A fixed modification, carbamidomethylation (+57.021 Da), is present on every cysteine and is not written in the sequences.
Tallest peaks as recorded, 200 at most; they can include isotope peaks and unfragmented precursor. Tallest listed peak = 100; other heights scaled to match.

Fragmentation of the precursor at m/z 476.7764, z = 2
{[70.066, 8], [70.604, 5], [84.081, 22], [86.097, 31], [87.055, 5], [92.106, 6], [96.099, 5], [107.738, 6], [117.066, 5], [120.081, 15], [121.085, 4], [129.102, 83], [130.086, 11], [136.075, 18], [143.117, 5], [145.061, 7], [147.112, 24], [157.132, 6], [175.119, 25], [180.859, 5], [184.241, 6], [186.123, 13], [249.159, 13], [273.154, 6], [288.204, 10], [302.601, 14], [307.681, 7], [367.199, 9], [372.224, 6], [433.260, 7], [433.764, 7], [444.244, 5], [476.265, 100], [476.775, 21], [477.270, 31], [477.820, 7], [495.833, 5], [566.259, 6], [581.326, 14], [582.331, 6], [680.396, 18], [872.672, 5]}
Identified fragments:
84.081 → immonium K-NH3
86.097 → immonium L/I
117.066 → a2
129.102 → y1-H2O
130.086 → y1-NH3
136.075 → immonium Y
145.061 → b2
147.112 → y1
273.154 → b3
367.199 → y3
372.224 → b4
433.260 → y8²⁺
433.764 → y8²⁺ 13C
476.775 → p²⁺
581.326 → y5
582.331 → y5 13C
680.396 → y6
Best candidate: SGKVTLGYK, probability 99%
Modified residues: none | Formula: C43H73N11O13 | Calculated monoisotopic mass: 951.5389 Da | Precursor error: -0.7 ppm | Source protein: Ribosomal protein eL8/eL30/eS12/Gadd45 domain-containing protein (ASPBRDRAFT_186548, A0A1L9U6N6) | Protein positions: 22-30 | Precursor neutral mass: 951.538 Da

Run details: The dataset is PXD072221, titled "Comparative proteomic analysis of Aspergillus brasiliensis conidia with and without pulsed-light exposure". The sample material stems from Aspergillus brasiliensis CBS 101740. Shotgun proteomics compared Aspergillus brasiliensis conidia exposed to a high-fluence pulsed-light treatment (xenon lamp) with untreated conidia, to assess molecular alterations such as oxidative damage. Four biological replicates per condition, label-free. The sample: strain: CBS 101740; material: conidia; treatment: untreated control; dose: 0 J/cm2. The sample was digested using trypsin. Instrument = Q Exactive HF.